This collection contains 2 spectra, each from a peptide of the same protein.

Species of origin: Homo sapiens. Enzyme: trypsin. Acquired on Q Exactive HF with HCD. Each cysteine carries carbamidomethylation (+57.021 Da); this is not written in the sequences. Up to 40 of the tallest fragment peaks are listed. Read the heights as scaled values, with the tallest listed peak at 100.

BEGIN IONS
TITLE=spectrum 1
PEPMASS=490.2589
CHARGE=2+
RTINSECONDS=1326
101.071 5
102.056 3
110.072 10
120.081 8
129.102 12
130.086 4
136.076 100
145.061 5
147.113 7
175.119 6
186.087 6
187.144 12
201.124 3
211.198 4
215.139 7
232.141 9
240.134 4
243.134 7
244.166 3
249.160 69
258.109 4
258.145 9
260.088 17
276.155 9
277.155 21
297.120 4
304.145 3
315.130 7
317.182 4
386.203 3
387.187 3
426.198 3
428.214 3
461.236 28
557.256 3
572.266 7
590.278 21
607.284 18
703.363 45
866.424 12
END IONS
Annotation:
  136.076 imm(Y)
  249.160 a2
  703.363 y6
  461.236 y4
  277.155 b2
  590.278 y5
  866.424 y7
  129.102 y1-H2O
  258.145 y2-H2O
  276.155 y2
  315.130 internal EGQ
  147.113 y1
  215.139 internal LE-CO
  243.134 internal LE
  572.266 y5-H2O
  186.087 internal GQ
  101.071 imm(Q)
  297.120 internal EGQ-H2O
  258.109 internal QE
  130.086 y1-NH3
  428.214 internal LEGQ
  386.203 y3-H2O
  102.056 imm(E)
  387.187 y3-NH3
Candidates, best first: {"LYLEGQEK": "firm"}

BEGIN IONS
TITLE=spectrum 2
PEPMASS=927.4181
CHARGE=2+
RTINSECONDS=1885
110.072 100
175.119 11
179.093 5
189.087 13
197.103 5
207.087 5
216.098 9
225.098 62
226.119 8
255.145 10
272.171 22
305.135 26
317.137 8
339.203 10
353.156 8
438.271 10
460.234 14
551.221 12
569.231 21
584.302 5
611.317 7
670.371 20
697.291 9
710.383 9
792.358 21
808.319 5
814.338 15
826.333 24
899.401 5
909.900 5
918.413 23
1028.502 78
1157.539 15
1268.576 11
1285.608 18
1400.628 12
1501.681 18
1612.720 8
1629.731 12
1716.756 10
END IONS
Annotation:
  110.072 imm(H)
  1028.502 y9
  225.098 b2
  826.333 b7
  918.413 p-H2O++
  272.171 y2
  569.231 b5
  670.371 y6
  1501.681 y13
  1285.608 y11
  1157.539 y10
  460.234 y4
  1400.628 y12
  1629.731 y14
  551.221 b5-H2O
  1268.576 y11-NH3
  175.119 y1
  1716.756 y15
  255.145 y2-NH3
  697.291 b6
  216.098 internal SQ
  1612.720 y14-NH3
  353.156 b3
  808.319 b7-H2O
  207.087 b2-H2O
  197.103 a2
Candidates, best first: {"HSQTDQEPTCPLGMPR": "firm"}

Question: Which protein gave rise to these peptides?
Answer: Collagen alpha-4(IV) chain (COL4A4, P53420).